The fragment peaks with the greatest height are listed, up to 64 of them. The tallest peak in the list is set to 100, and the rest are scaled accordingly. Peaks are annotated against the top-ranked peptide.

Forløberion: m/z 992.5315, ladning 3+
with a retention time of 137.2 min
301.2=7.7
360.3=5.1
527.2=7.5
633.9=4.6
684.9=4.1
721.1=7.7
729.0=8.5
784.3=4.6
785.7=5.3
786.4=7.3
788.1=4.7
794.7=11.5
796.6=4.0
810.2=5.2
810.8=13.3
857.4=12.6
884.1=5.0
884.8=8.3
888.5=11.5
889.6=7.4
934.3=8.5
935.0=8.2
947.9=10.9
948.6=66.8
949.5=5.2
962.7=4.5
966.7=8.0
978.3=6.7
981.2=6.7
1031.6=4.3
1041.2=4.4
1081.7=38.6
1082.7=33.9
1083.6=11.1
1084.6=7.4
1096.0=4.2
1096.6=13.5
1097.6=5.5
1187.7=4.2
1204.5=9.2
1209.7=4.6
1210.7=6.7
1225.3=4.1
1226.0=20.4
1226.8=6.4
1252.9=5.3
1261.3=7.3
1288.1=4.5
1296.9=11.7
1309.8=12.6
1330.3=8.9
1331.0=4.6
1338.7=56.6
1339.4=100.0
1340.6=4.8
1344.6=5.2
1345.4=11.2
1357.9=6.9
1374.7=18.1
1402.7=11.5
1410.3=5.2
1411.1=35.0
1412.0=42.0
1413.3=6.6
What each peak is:
  784.3 y7
  1081.7 y10 +PSI
  1209.7 y11 +Q
  1225.3 y22^2
  1338.7 y24^2 +PE
  301.2 b1 +(tmt)-A
  527.2 b3 +PE
  729.0 b12^2
  810.8 b13^2 +Y
  884.1 b14^2 +F
  947.9 b15^2 +Q
  1204.5 b20^2
  966.7 y9-H2O
  1096.6 b18^2 or a8
Candidate: (tmt)-APEASRPWGFGAYFQPSITNIAPIR (high, 90%)
Formula: C136[13C]4H208N35[15N]O36; Calculated mass: 2974.5657 Da; Intensity explained: 24%; Backbone bonds with an ion: 8 of 24; Protein match: HECT E3 ubiquitin ligase (PAPYR_11101, A0ABQ8U8Q8); Observed mass: 2974.573 Da; Order taken from the database: P2-E3, A4-A12, P16-I18, T19-N20, I21-R25

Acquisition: Organism(s): Paratrimastix pyriformis. The sample: material: cells; tmt channels: differential centrifugation subcellular fractions (LOPIT). Enzyme used for proteolysis: trypsin. Fragmentation: CID; instrument: Orbitrap Fusion. Fragments were measured at unit resolution, so match them within 0.5 m/z.